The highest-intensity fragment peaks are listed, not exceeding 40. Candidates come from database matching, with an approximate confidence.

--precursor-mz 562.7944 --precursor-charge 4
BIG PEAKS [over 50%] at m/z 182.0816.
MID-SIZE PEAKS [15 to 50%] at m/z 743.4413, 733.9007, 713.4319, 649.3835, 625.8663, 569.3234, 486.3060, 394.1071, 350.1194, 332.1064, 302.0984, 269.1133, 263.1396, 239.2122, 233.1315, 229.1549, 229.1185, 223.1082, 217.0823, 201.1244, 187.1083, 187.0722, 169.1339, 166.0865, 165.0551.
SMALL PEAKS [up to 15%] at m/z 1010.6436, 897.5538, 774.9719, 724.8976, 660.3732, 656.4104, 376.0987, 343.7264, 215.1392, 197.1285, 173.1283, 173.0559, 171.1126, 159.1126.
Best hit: EARKPKEQAVISEIDGEVSY - probable, 90%
Molecular formula: C97H158N26O35
Calculated mass: 2247.1383 Da
Error: +4.5 ppm
Intensity explained: 30%
Cleavages seen: 5 of 19
Protein: DNA-directed RNA polymerase subunit beta' (rpoC, A0A0K2G9J9)
Observed mass: 2247.148 Da
Stretches of unproven order: E1-V10, S12-E13, I14-V18
Peak identities: y1 182.08, y2 269.11, b10^2 569.32, b11^2 625.87, b13^2 733.90, b12-18^2 660.37, b13-18^2 724.90, internal DGE 302.10

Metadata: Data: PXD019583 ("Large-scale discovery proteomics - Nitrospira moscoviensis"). Sample species: Nitrospira moscoviensis. Recorded for this sample: strain: M-1; genome: NZ_CP011801.1; material: cells; medium: NOB mineral salts medium with nitrite; setting: membrane bioreactor, steady state; extract: membrane protein fraction (DDM solubilised). The sample was digested using chymotrypsin. Spectra were acquired on Q Exactive.